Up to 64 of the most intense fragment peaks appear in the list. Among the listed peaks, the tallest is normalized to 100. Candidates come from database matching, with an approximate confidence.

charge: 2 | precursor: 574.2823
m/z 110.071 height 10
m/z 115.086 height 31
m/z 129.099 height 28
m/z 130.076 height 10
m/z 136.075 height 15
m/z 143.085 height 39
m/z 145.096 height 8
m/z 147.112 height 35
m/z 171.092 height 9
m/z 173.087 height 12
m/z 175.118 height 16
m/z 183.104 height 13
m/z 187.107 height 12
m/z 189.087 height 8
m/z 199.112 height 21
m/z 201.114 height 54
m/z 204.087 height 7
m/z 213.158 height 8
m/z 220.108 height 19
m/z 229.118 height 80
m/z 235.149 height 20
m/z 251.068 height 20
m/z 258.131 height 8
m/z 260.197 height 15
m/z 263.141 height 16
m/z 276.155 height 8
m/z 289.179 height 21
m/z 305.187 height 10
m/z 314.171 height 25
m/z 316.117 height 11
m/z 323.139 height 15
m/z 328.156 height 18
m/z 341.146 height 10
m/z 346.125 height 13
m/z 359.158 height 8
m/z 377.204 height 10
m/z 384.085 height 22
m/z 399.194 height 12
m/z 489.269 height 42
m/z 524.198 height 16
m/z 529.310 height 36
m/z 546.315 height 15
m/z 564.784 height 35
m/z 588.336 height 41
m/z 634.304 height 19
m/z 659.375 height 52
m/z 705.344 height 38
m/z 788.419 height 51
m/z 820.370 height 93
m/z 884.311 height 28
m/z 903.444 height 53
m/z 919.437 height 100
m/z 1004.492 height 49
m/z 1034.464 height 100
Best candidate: IDVDAEQTEK - 0.90
Molecular formula: C47H78N12O21
Theoretical neutral mass: 1146.5404 Da
Precursor mass error: +8.4 ppm
Bond coverage: 8 of 9
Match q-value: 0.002
Protein's organism: Heligmosomoides polygyrus
Order taken from the database: E6-Q7
Ions assigned: y_8 (919.437), y_9 (1034.464), y_7 (820.370), b_2 (229.118), y_6 (705.344), y_1 (147.112), y_5 (634.304), y_3 (377.204), int EQT-18 (341.146), y_2 (276.155), int EQT (359.158)

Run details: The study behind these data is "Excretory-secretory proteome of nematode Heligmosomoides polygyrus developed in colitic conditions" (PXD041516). The material is from Heligmosomoides polygyrus bakeri. Conditions of this sample: material: excretory-secretory products; time: L4 stage (6 days post infection). Protein cleavage by trypsin. MS used: LTQ Orbitrap Elite.